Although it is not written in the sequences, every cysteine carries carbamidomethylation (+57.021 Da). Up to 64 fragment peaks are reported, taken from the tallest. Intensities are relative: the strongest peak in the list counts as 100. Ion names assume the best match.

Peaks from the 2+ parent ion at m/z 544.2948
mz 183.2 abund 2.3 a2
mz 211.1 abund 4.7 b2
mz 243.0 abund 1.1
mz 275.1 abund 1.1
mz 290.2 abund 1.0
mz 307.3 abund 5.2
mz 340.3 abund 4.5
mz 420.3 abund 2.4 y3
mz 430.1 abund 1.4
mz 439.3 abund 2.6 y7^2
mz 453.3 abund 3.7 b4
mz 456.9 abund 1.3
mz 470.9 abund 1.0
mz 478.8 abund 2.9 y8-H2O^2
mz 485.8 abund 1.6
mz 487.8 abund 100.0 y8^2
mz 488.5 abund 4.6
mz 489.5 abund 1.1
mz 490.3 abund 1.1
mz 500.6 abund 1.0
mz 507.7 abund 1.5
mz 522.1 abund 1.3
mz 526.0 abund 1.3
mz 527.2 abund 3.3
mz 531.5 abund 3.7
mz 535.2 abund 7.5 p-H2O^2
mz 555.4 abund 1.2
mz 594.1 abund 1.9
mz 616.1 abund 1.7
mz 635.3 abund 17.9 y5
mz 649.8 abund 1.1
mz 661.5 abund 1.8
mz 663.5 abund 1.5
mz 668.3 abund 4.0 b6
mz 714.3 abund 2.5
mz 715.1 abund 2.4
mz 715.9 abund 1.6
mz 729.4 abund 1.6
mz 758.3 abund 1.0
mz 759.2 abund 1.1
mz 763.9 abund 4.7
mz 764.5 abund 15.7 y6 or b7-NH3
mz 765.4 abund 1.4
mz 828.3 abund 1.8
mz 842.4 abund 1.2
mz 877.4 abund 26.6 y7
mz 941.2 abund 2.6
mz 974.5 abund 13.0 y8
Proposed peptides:
- IPLESQICK, probability 99%
PTMs: only the fixed ones; Error: +0.7 ppm; Taxon: Anaerotignum neopropionicum; Observed mass: 1086.575 Da; Order not fixed by the main ion series: L3-E4, S5-Q6, I7-K9

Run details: Species listed for the study: Acetobacterium wieringae and Anaerotignum neopropionicum DSM 3847. The study asks how a synthetic co-culture of the carboxydotrophic acetogen Acetobacterium wieringae strain JM and the propionigenic Anaerotignum neopropionicum converts carbon monoxide into propionate. Co-cultures grown on CO with acetate were sampled for proteomics at the acetogenic phase (day 4) and at later propionigenic phases (days 11 and 15); gel lanes were cut into slices and measured separately. The proteins had been digested by trypsin. Instrument: LTQ Orbitrap (fragmentation by CID). Fragment tolerance: 0.5 m/z.